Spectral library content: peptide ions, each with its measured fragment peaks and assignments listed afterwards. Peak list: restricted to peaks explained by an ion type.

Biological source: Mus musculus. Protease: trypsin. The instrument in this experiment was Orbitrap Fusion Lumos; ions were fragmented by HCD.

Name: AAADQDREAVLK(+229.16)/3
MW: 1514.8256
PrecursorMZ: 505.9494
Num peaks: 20
143.08 37 b2
159.08 8 int AD-CO
187.07 9 int AD
230.17 31 intact tag
376.28 76 y1
472.81 23 y6++
489.36 84 y2
530.32 13 y7++
585.84 11 y8-NH3++
588.43 21 y3
594.35 54 y8++
651.86 48 y9++
659.47 16 y4
687.38 100 y10++
722.90 24 y11++
788.51 11 y5
829.38 8 a8
857.37 14 b8
900.42 17 a9
928.41 18 b9
Reliability: 0.99

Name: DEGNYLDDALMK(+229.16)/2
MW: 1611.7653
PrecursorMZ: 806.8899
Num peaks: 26
136.08 30 imm. Y
172.07 7 int GN
217.08 31 a2
230.17 39 intact tag
245.08 42 b2
250.12 9 int NY-CO
278.11 5 int NY
283.10 10 int EGN-H2O
284.09 7 b3-H2O
301.11 5 int EGN
302.10 25 b3
335.14 10 int GNY
376.28 79 y1
388.15 5 a4
398.13 6 b4-H2O
399.12 8 b4-NH3
415.18 8 int LDDA
416.14 17 b4
507.32 100 y2
579.21 19 b5
620.40 60 y3
691.44 65 y4
903.48 8 y6-H2O
921.49 94 y6
1034.58 60 y7
1197.64 13 y8
Reliability: 0.99

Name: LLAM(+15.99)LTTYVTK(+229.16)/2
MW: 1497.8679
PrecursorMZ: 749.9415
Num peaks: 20
136.08 25 imm. Y
185.13 7 int LA
199.18 24 a2
219.08 32 int AM(+15.99)
227.18 39 b2
230.17 62 intact tag
233.13 8 int M(+15.99)L-CO
261.13 11 int M(+15.99)L
298.21 34 b3
332.16 32 int LAM(+15.99)
376.28 73 y1
445.25 20 b4
477.32 100 y2
576.39 73 y3
739.46 79 y4
840.50 83 y5
941.55 80 y6
1054.63 30 y7
1137.67 8 y8-CH4SO
1208.71 8 y9-CH4SO
Reliability: 0.99